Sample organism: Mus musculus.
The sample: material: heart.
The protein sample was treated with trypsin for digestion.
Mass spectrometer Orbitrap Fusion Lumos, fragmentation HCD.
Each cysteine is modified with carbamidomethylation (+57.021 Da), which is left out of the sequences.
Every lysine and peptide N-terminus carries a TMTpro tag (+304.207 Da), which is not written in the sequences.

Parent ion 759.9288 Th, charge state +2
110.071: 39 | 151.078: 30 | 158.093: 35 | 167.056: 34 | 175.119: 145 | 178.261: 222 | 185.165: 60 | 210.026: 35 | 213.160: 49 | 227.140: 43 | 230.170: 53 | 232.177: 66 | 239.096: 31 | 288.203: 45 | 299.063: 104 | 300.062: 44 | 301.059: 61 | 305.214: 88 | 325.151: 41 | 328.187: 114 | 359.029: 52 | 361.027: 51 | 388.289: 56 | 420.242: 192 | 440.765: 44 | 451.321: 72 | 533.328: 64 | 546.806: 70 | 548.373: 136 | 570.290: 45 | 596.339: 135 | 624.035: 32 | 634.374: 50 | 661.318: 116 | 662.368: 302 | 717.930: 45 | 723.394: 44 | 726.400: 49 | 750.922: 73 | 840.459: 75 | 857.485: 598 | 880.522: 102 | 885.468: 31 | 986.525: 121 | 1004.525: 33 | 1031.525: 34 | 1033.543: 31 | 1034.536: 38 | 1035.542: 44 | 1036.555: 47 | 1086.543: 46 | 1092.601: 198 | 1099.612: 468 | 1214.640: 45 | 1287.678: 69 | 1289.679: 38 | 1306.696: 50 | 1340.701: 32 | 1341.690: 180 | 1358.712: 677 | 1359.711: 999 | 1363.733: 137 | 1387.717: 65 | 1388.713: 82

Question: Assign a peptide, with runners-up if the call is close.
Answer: DLEPGSTVQLR, almost certain, 99%

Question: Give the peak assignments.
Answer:
857.485,y8
1099.612,y10
662.368,b3
420.242,b1
175.119,y1
986.525,y9
305.214,cleaved tag
840.459,y8-NH3
750.922,precursor-H2O(2+)
533.328,b2
634.374,a3
570.290,PGSTVQ internal
288.203,y2
158.093,y1-NH3
1004.525,b7
885.468,b6-H2O